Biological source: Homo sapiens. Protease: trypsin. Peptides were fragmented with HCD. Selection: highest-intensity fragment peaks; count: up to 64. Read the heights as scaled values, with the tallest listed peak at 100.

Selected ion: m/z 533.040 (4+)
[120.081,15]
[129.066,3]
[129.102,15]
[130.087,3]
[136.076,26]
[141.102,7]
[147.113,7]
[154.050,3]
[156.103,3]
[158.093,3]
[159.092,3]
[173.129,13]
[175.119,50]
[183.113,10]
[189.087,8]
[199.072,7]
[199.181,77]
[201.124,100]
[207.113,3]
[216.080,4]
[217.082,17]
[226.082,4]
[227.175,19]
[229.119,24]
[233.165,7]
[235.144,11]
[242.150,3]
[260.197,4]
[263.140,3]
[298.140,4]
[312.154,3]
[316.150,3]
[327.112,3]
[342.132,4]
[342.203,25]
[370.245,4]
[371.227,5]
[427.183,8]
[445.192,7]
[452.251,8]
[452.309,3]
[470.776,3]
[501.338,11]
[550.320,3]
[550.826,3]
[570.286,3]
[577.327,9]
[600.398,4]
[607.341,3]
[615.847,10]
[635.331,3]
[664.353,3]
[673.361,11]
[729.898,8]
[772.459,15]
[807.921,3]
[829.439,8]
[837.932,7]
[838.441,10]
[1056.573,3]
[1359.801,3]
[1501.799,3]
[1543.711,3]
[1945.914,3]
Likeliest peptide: LLDISELDMVGAGREAKRR
Confidence: 90%
Formula: C89H157N29O29S
Explained intensity: 37%
Bonds covered: 8 of 18
Residues whose order the peaks leave open: S5-E6, V10-R18
Ion assignments:
199.181 a2
175.119 y1
342.203 b3
227.175 b2
673.361 y12(2+)
615.847 y11(2+)
838.441 y15(2+)+i
729.898 y13(2+)
445.192 int. DISE
837.932 y15(2+)
298.140 int. DIS-18
158.093 y1-17
316.150 int. DIS
550.826 y10(2+)+i
664.353 y12-18(2+)
550.320 y10(2+)